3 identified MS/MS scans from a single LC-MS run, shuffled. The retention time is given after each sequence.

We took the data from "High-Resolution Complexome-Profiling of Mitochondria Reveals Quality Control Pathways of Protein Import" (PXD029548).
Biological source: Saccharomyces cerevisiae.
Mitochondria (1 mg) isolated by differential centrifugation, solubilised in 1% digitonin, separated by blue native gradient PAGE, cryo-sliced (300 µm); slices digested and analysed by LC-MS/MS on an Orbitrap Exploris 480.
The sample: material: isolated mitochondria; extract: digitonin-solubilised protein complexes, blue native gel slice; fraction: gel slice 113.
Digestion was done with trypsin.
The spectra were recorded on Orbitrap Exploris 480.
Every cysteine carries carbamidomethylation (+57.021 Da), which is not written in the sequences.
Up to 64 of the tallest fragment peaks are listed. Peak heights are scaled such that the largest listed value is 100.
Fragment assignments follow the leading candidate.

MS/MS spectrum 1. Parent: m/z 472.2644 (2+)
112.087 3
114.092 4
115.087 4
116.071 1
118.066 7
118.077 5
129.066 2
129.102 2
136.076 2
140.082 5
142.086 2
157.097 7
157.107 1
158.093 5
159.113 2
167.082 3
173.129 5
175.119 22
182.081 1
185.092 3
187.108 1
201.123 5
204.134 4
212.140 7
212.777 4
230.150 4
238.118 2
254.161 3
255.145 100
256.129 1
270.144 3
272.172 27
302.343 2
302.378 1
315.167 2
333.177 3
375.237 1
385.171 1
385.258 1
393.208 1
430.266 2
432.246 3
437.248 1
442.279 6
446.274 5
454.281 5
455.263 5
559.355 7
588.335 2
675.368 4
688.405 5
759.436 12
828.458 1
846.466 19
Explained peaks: 112.087 -> Imm-R-NH3, 157.097 -> a2, 157.107 -> y1-H2O, 158.093 -> y1-NH3, 167.082 -> b2-H2O, 175.119 -> y1, 185.092 -> b2, 238.118 -> b3-H2O, 256.129 -> b3, 375.237 -> y3, 385.171 -> b4, 446.274 -> y4, 559.355 -> y5, 688.405 -> y6, 759.436 -> y7, 828.458 -> y8-H2O, 846.466 -> y8
Candidate: PSAELASLR [secure, 99%]
tR = 52.4 min

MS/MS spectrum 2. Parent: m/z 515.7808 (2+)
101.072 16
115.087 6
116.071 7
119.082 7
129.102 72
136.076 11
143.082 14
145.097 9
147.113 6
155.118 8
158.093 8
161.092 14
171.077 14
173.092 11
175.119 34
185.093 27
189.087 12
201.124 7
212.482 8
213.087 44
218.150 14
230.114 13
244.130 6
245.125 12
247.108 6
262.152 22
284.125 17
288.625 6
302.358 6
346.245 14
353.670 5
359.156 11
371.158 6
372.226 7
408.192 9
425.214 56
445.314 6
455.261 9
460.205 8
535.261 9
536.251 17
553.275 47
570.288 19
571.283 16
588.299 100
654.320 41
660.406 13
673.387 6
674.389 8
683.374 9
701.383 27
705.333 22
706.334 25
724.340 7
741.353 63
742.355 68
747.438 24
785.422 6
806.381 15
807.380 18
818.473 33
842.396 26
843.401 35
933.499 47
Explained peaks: 101.072 -> Imm-Q, 129.102 -> y1-H2O, 147.113 -> y1, 185.093 -> a2, 201.124 -> y2-NH3, 213.087 -> b2, 218.150 -> y2, 284.125 -> b3, 346.245 -> y3, 371.158 -> b4, 445.314 -> y4, 660.406 -> y6, 747.438 -> y7, 818.473 -> y8, 933.499 -> y9
Candidate: PDASSQVKAK [secure, 99%]
tR = 40.7 min

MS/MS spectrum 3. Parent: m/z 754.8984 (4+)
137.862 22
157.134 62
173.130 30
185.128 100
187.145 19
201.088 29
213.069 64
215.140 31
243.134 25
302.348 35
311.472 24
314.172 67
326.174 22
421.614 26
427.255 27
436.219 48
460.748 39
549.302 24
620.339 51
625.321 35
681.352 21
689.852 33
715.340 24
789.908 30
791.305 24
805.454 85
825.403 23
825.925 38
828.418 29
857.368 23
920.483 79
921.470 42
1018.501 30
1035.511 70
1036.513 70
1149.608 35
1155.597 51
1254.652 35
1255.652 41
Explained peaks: 157.134 -> a2, 185.128 -> b2, 187.145 -> internal-TL-CO, 201.088 -> internal-AE, 215.140 -> internal-TL, 243.134 -> internal-EL, 314.172 -> b3, 427.255 -> b4, 436.219 -> y4, 460.748 -> y9++, 549.302 -> y5, 620.339 -> y6, 625.321 -> y12++, 689.852 -> y13++, 789.908 -> y15++, 805.454 -> y8, 920.483 -> y9, 1035.511 -> y10, 1036.513 -> y10 M+1, 1155.597 -> b10, 1254.652 -> b11, 1255.652 -> b11 M+1
Candidate: LAELIEQDKDVIASIETLDN[Deamidated]GKAISSSR [secure, 99%]
tR = 103.3 min